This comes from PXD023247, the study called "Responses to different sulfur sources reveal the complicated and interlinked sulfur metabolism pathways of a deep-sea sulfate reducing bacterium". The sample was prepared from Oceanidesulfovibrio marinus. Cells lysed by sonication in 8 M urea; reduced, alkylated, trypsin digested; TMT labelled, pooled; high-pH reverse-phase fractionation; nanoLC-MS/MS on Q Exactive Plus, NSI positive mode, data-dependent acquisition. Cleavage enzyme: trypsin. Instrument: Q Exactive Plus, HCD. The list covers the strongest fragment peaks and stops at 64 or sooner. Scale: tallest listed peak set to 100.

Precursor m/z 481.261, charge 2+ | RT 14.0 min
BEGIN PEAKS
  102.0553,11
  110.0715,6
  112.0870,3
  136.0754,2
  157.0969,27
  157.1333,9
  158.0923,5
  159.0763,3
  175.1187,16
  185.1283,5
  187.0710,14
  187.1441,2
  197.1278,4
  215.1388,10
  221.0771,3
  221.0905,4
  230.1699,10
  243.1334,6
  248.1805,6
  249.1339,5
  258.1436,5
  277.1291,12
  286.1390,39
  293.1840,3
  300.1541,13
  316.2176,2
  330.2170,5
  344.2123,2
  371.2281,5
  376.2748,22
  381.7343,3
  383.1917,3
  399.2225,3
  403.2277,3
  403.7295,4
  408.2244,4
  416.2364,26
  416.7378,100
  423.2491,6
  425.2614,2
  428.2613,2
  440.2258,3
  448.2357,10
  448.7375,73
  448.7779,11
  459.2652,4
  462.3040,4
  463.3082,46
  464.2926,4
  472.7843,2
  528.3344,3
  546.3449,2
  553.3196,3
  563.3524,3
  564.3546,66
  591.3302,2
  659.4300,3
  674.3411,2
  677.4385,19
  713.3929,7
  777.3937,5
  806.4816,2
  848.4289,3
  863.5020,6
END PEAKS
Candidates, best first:
1. LADAVM[Oxidation]VAR (weak)
Observed mass: 960.507 Da
Annotated peaks:
175.1187 → y1
591.3302 → y5
777.3937 → y7
848.4289 → y8
185.1283 → b2
300.1541 → b3
158.0923 → y1-NH3
428.2613 → y4-CH4SO
713.3929 → y7-CH4SO
157.1333 → a2
112.0870 → imm(R-NH3)